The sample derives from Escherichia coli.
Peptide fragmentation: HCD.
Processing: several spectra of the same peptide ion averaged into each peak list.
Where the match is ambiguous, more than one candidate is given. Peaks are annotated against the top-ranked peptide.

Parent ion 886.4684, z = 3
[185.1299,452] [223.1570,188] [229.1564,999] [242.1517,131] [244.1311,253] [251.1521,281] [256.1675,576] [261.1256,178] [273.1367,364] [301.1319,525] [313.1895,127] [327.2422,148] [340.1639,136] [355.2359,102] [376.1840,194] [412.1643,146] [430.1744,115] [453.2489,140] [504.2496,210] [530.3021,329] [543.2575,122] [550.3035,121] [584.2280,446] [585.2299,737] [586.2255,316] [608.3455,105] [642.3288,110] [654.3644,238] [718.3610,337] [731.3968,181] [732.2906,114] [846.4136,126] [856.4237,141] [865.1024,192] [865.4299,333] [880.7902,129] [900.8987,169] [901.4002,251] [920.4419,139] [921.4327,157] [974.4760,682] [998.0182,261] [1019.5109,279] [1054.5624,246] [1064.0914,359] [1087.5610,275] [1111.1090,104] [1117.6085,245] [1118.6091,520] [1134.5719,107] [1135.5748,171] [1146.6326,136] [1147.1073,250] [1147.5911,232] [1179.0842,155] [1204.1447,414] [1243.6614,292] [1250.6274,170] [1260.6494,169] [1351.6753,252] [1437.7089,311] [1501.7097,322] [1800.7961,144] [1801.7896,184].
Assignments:
  1243.66 y11
  998.02 y19(2+)
  1054.56 y20(2+)
  1111.11 y21(2+)
  1146.63 y22(2+)
  1204.14 y23(2+)
  251.15 b2
  550.30 b5
  642.33 y12-NH3(2+)
  223.16 a2
  880.79 precursor-NH3(3+)
Peptide matches: {"HLDALLSSGHNIVGVFTQPDRPAGR": 0.90}
Intensity explained: 14% | Order not shown by the fragments: H1-L2, S7-G14, V15-R25